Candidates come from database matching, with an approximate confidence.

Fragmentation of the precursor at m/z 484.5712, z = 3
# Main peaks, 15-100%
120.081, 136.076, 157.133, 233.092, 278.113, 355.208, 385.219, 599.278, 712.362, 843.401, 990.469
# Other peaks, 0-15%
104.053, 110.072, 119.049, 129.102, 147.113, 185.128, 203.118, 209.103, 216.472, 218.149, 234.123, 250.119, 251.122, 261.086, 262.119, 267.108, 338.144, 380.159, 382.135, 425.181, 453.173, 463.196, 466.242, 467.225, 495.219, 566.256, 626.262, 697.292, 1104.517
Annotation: 147.113 -> y1, 218.149 -> y2, 355.208 -> y3, 599.278 -> y5, 712.362 -> y6, 843.401 -> y7, 990.469 -> y8, 1104.517 -> y9, 185.128 -> b2, 129.102 -> y1-H2O, 466.242 -> y4-H2O, 467.225 -> y4-NH3, 157.133 -> a2, 209.103 -> int. HA, 234.123 -> int. NF-CO, 250.119 -> int. YN-CO, 262.119 -> int. NF, 267.108 -> int. EH, 278.113 -> int. YN, 338.144 -> int. EHA, 382.135 -> int. DEH, 425.181 -> int. YNF, 453.173 -> int. DEHA, 495.219 -> int. LDEH, 104.053 -> immonium M, 110.072 -> immonium H, 120.081 -> immonium F, 136.076 -> immonium Y
First choice: AIYNFMLDEHAK
Chance of being right: 99%
Other contenders: n/a
Monoisotopic mass: 1450.6915 Da
Precursor mass error: +0.2 ppm
Explained intensity: 81%
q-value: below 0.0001
Organism: Streptococcus mutans

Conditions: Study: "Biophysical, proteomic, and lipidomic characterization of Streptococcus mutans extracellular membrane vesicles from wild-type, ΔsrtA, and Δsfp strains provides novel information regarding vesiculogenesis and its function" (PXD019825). The analysed material came from Streptococcus mutans serotype C. Sample details: material: cytoplasmic membrane; medium: Terleckyj defined medium; genotype: srtA deletion. Protein cleavage by trypsin. MS instrument: Q Exactive HF.